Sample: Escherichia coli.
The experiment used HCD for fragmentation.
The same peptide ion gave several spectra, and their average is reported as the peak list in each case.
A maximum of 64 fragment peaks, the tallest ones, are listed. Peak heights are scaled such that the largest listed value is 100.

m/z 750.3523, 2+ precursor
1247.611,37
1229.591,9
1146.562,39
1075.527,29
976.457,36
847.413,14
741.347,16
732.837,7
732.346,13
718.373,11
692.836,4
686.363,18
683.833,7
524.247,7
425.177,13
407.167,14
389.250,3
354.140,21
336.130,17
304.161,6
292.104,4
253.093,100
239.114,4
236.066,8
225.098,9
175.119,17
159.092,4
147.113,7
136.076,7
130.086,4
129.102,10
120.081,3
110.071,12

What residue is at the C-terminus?
Arginine (R)

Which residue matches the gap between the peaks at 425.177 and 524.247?
A difference of 99.070 is observed; it matches valine (V), residue mass 99.068.

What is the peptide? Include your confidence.
DHTAVEEAEEITR (prob. 0.99)

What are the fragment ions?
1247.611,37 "y11"
1229.591,9 "y11-H2O"
1146.562,39 "y10"
1075.527,29 "y9"
976.457,36 "y8"
847.413,14 "y7"
741.347,16 "p-H2O++"
732.837,7 "?"
732.346,13 "?"
718.373,11 "y6"
692.836,4 "y12++"
686.363,18 "?"
683.833,7 "y12-H2O++"
524.247,7 "b5"
425.177,13 "b4"
407.167,14 "b4-H2O"
389.250,3 "y3"
354.140,21 "b3"
336.130,17 "b3-H2O"
304.161,6 "?"
292.104,4 "?"
253.093,100 "b2"
239.114,4 "internal HT"
236.066,8 "?"
225.098,9 "a2"
175.119,17 "y1"
159.092,4 "?"
147.113,7 "?"
136.076,7 "?"
130.086,4 "?"
129.102,10 "?"
120.081,3 "?"
110.071,12 "immonium H"

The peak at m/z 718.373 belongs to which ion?
At m/z 718.373: y6, corresponding to the last 6 residues (AEEITR), charge 1+.

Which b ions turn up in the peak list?
b2, b3, b4 and b5.

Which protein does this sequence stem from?
Ribulokinase (araB, P08204), residues 121 to 133.

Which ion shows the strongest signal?
m/z 253.093 corresponds to b2, i.e. the first 2 residues (DH), charge 1+.